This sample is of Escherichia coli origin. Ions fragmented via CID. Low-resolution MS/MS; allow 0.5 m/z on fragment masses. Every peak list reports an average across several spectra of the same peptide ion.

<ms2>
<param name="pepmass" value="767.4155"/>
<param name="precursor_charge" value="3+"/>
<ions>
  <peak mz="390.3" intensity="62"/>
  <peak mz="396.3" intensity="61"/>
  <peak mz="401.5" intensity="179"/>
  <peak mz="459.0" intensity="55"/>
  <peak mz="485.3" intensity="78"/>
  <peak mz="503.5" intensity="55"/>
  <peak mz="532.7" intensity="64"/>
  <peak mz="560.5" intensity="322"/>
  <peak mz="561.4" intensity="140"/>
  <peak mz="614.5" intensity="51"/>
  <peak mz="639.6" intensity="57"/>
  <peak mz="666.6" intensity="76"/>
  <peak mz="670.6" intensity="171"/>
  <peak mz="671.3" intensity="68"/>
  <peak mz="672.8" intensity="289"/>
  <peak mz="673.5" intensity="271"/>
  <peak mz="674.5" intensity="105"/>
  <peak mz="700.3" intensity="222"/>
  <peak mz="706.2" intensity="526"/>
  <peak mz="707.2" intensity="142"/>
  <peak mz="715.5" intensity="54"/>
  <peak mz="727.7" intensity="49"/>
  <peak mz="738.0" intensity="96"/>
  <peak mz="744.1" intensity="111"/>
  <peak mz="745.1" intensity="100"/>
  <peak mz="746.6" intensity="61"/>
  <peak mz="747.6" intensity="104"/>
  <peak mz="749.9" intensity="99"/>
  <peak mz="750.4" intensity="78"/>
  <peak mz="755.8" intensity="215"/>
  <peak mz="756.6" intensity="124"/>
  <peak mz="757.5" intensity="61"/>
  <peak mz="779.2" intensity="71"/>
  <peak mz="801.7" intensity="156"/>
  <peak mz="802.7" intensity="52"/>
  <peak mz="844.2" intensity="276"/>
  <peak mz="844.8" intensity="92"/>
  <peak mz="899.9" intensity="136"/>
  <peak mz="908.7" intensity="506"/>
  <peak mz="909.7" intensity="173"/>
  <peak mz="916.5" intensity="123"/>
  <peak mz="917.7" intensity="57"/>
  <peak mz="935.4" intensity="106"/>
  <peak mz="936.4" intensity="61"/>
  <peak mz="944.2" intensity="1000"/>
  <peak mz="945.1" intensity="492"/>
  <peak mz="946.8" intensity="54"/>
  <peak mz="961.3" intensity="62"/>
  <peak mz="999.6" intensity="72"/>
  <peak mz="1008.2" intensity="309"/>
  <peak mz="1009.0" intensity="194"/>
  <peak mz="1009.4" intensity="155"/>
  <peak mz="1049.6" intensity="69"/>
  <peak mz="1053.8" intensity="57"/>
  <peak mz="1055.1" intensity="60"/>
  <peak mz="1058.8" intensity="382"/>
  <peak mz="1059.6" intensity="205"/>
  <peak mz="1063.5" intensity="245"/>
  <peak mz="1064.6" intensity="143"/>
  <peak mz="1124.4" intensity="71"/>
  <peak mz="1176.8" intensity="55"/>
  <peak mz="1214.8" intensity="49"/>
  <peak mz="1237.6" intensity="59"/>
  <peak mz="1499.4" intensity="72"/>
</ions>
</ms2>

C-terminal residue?
Arginine, R.

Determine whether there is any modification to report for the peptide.
Negative.

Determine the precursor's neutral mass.
2299.225 Da. Working: subtract the proton mass 1.00728 from the m/z, then multiply by 3.

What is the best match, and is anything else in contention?
#1 ALTKAEMSEYLFDKLGLSKR [0.99]

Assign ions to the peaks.
y(3) 390.3, b(4)-H2O 396.3, y(7) 2+ 401.5, y(8) 2+ 459.0, b(5) 485.3, y(4) 503.5, y(9) 2+ 532.7, y(5) 560.5, y(5) M+1 561.4, b(6) 614.5, y(11) 2+ 670.6, y(17) 3+ 672.8, y(6) 673.5, y(6) M+1 674.5, y(18) 3+ 706.2, y(19) 3+ 744.1, b(13) 2+ 750.4, y(7) 801.7, y(7) M+1 802.7, y(14) 2+ 844.2, y(15) 2+ 908.7, y(8) 916.5, y(16) 2+ 944.2, y(17) 2+ 1008.2, y(18)-H2O 2+ 1049.6, y(18) 2+ 1058.8, b(19) 2+ or y(9) 1063.5, y(10) 1176.8, b(11) 1237.6

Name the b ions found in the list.
b5, b6, b11 and b13.

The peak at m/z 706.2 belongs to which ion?
The ion y(18) 3+ accounts for m/z 706.2: the last 18 residues (TKAEMSEYLFDKLGLSKR), charge 3+.

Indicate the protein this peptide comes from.
Integration host factor subunit alpha (ihfA, P0A6X7), residues 2 to 21.